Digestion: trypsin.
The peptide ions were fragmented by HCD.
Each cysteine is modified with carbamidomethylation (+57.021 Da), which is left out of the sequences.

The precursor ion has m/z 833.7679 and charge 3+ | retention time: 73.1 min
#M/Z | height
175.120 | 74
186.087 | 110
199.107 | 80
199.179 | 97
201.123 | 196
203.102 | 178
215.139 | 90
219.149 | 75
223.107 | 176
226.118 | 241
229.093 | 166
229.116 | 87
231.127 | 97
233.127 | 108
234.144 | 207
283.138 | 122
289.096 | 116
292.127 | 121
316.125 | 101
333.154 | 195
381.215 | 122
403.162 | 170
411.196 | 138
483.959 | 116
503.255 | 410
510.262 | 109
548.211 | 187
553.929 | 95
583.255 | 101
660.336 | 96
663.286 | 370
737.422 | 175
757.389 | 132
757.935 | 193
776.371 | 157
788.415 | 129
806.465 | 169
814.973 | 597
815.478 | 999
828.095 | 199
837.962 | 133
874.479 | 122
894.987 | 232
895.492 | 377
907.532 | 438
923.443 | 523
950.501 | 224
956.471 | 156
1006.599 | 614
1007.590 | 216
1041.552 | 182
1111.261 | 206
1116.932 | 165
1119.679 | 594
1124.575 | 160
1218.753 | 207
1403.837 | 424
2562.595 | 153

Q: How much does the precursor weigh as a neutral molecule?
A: 2498.282 Da [(m/z − 1.00728) × 3].

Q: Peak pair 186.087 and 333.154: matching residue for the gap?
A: The gap is 147.067, which matches phenylalanine (F), residue mass 147.068.

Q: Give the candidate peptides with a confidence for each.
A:
#1 QGFSYQCPQGQVIVAVRSIFSK (prob. 0.99)

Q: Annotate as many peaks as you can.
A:
* 234.144 = y2
* 381.215 = y3
* 737.422 = y6
* 907.532 = y8
* 1006.599 = y9
* 1119.679 = y10
* 1218.753 = y11
* 1403.837 = y13
* 814.973 = y15++
* 894.987 = y16++
* 186.087 = b2
* 333.154 = b3
* 583.255 = b5
* 757.935 = y14-NH3++
* 806.465 = y15-NH3++
* 950.501 = y17-NH3++
* 316.125 = b3-NH3
* 403.162 = b4-NH3
* 1124.575 = b20-H2O++
* 828.095 = precursor-NH3+++
* 201.123 = internal SI
* 226.118 = internal PQ
* 283.138 = internal PQG
* 289.096 = internal QC
* 292.127 = internal YQ
* 411.196 = internal PQGQ
* 510.262 = internal PQGQV
* 815.478 = y15++ isotope
* 895.492 = y16++ isotope

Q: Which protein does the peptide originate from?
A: Dermatopontin (DPT, Q07507), residues 44 to 65.

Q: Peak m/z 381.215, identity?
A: Assignment for m/z 381.215: y3, i.e. the last 3 residues (FSK), charge 1+.

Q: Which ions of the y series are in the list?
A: y2, y3, y6, y8, y9, y10, y11, y13, y15 and y16.